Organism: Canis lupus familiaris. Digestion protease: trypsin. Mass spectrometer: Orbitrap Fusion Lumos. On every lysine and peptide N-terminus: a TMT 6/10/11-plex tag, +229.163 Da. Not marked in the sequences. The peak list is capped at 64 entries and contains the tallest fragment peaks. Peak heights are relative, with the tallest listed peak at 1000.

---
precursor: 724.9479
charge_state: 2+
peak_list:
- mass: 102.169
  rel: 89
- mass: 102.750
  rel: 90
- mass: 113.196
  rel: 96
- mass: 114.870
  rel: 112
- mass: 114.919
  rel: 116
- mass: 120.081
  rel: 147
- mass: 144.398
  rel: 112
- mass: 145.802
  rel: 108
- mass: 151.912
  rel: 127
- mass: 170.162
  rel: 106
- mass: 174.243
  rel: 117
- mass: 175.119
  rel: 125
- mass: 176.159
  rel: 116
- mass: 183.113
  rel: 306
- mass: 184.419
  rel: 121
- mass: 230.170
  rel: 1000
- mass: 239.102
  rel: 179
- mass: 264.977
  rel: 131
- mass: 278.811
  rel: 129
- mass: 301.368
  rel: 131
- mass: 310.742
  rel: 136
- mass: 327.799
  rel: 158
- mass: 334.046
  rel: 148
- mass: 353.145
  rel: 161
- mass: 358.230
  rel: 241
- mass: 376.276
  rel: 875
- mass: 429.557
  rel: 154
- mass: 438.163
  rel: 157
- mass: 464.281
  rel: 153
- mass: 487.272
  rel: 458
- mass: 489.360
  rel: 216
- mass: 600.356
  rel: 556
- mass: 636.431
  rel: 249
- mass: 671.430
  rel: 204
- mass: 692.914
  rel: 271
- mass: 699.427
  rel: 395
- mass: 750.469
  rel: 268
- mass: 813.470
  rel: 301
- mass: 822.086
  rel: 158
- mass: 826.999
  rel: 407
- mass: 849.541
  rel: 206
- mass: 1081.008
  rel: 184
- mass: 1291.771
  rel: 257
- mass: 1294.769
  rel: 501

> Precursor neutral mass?
The neutral mass is 1447.881 Da, from (m/z − 1.00728) × 2.

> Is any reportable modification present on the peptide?
None to report.

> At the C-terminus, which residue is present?
Lysine, K.

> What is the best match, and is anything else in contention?
QELVNFLK
Conf.: confident
Could also be: none found

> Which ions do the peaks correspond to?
{"whole tag": 230.170, "y1": 376.276, "b3": 600.356, "b2": 487.272, "b4": 699.427, "b5": 813.470, "y4": 750.469, "y3": 636.431, "b1": 358.230, "y2": 489.360, "y5": 849.541, "a4": 671.430, "imm. F": 120.081}

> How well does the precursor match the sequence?
Theoretical m/z = 724.9475, thus error = +0.6 ppm.

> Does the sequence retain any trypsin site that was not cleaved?
None present.

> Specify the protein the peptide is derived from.
SMEK homolog 1 (PPP4R3A, A0A8C0PWT9), residues 329 to 336.